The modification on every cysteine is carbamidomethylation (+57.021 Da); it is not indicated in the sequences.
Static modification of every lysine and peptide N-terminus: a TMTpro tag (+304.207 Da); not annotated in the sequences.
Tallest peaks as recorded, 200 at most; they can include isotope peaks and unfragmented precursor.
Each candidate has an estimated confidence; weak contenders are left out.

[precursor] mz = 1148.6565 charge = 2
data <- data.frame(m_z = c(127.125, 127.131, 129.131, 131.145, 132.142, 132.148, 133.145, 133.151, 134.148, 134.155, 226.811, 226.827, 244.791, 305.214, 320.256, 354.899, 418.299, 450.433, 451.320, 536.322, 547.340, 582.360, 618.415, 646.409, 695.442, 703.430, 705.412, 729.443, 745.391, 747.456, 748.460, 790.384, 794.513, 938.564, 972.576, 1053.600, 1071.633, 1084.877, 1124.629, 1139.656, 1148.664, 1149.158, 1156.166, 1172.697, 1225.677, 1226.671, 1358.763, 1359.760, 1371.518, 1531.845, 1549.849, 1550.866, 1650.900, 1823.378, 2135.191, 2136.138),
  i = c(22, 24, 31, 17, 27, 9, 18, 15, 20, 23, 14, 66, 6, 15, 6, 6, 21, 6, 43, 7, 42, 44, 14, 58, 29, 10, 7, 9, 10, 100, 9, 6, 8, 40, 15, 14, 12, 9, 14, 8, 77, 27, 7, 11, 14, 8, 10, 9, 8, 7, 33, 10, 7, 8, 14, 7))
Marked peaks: 451.320: y1 +K | 582.360: y2 +M | 695.442: y3 +I | 794.513: y4 +V | 938.564: y6 +GS | 1053.600: y7 +D | 1124.629: y8 +A | 1225.677: y9 +T | 1549.849: y12 +PQV | 1650.900: y13 +T | 418.299: b1 +L | 547.340: b2 +E | 646.409: b3 +V | 747.456: b4 +T | 972.576: b6 +PQ | 1071.633: b7 +V | 1172.697: b8 +T | 1358.763: b10 +AD | 1531.845: y12-H2O | 729.443: b4-H2O | 618.415: a3 | 1139.656: p-H2O++ | 305.214: cleaved tag | 127.125: reporter | 127.131: reporter | 129.131: reporter | 131.145: reporter | 132.142: reporter | 132.148: reporter | 133.145: reporter | 133.151: reporter | 134.148: reporter | 134.155: reporter | 748.460: b4 isotope | 1226.671: y9 isotope | 1359.760: b10 isotope
Ranked matches: {"LEVTPQVTADGSVIMK": "confident, 99%"}
Chemical formula: C89[13C]14H176N20[15N]4O31S | Monoisotopic mass: 2295.3005 Da | Intensity explained: 72% | Cleavages seen: 13 of 15 | Source protein: Fimbrial assembly protein (pilQ, Q6MPI6) | Species: Bdellovibrio bacteriovorus | Measured neutral mass: 2295.298 Da

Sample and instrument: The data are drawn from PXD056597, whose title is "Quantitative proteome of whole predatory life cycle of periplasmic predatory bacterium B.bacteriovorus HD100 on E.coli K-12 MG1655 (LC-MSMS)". The sample derives from Bdellovibrio bacteriovorus HD100. Experimental condition: strain: HD100 and K-12 MG1655; material: cell pellet; genotype: wild type; medium: Ca/HEPES buffer. Protease for the digest: trypsin. Source instrument: Orbitrap Fusion Lumos.